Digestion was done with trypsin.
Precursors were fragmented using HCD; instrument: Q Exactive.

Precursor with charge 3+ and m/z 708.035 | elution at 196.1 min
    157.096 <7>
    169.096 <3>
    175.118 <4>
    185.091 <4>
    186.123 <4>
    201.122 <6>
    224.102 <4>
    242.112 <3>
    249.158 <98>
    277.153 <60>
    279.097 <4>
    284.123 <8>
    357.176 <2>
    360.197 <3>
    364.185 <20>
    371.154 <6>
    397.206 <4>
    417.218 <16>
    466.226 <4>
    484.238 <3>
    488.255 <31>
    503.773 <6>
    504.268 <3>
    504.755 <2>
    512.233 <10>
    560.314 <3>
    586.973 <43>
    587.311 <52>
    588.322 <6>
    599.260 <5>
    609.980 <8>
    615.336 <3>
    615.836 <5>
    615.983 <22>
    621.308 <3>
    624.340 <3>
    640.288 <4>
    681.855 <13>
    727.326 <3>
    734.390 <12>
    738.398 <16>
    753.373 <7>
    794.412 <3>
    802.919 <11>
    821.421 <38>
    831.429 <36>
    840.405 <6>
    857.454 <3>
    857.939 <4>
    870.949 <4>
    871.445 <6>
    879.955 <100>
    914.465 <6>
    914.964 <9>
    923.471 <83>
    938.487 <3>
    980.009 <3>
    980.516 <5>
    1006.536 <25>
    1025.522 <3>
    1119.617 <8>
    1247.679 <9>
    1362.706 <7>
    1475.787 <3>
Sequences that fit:
1. YLSPGELDQIK[Carbamidomethyl]SFVAGGQR (90%)
Chemical formula: C94H148N26O30; Bond coverage: 16 of 18; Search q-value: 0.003; Precursor neutral mass: 2121.083 Da; Order taken from the database: F13-V14, G17-Q18
Peak identities:
    157.096 <7> int. SP-CO
    169.096 <3> ?
    175.118 <4> y1
    185.091 <4> int. SP
    186.123 <4> ?
    201.122 <6> int. LS
    224.102 <4> int. SPG-H2O
    242.112 <3> int. SPG
    249.158 <98> a2
    277.153 <60> b2
    279.097 <4> ?
    284.123 <8> int. PGE
    357.176 <2> int. LDQ
    360.197 <3> y3
    364.185 <20> b3
    371.154 <6> int. SPGE
    397.206 <4> int. PGEL
    417.218 <16> y4
    466.226 <4> ?
    484.238 <3> ?
    488.255 <31> y5
    503.773 <6> y9(2+)
    504.268 <3> ?
    504.755 <2> ?
    512.233 <10> int. PGELD
    560.314 <3> y10(2+)
    586.973 <43> y16(3+)
    587.311 <52> y16(3+)+i
    588.322 <6> ?
    599.260 <5> ?
    609.980 <8> ?
    615.336 <3> y11-H2O(2+)
    615.836 <5> y11-H2O(2+)+i
    615.983 <22> y17(3+)
    621.308 <3> ?
    624.340 <3> y11(2+)
    640.288 <4> int. PGELDQ
    681.855 <13> y12(2+)
    727.326 <3> ?
    734.390 <12> y7
    738.398 <16> y13(2+)
    753.373 <7> ?
    794.412 <3> y14-NH3(2+)
    802.919 <11> y14(2+)
    821.421 <38> y8
    831.429 <36> y15(2+)
    840.405 <6> ?
    857.454 <3> ?
    857.939 <4> ?
    870.949 <4> y16-H2O(2+)
    871.445 <6> y16-NH3(2+)
    879.955 <100> y16(2+)
    914.465 <6> y17-H2O(2+)
    914.964 <9> y17-NH3(2+)
    923.471 <83> y17(2+)
    938.487 <3> ?
    980.009 <3> y18(2+)
    980.516 <5> y18(2+)+i
    1006.536 <25> y9
    1025.522 <3> ?
    1119.617 <8> y10
    1247.679 <9> y11
    1362.706 <7> y12
    1475.787 <3> y13